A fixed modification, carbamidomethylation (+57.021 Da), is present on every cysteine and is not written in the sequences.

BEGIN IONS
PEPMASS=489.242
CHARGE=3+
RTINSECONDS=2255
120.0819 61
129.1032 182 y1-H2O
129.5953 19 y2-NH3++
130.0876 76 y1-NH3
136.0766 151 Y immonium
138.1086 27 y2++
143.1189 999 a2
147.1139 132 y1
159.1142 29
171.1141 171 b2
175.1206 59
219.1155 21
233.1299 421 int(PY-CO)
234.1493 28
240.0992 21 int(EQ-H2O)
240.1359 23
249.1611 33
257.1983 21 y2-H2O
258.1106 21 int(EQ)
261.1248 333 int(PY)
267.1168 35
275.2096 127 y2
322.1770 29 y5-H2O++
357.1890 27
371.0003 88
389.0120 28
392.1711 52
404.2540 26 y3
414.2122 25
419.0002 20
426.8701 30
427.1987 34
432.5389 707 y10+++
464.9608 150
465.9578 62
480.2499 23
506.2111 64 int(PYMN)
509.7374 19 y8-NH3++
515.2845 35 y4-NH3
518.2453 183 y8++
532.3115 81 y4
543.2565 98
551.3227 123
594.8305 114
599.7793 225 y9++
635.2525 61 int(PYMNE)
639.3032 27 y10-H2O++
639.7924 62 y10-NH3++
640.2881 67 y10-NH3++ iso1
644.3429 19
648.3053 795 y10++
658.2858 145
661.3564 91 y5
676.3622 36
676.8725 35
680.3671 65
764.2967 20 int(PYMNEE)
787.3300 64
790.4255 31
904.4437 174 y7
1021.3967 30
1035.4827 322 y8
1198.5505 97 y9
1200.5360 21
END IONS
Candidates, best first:
#1 GIPYMNEEQEKK (confidence 0.99)
PTMs: none
Chemical formula: C63H100N16O22S
Theoretical neutral mass: 1464.6919 Da
Explained intensity: 78%
From protein: Poly(A)-specific ribonuclease PNLDC1 (PNLDC1, Q8NA58)
Precursor neutral mass: 1464.704 Da
Residues whose order the peaks leave open: G1-I2, N6-E7

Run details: The specimen is from Homo sapiens. The technique used to fragment the peptides was HCD.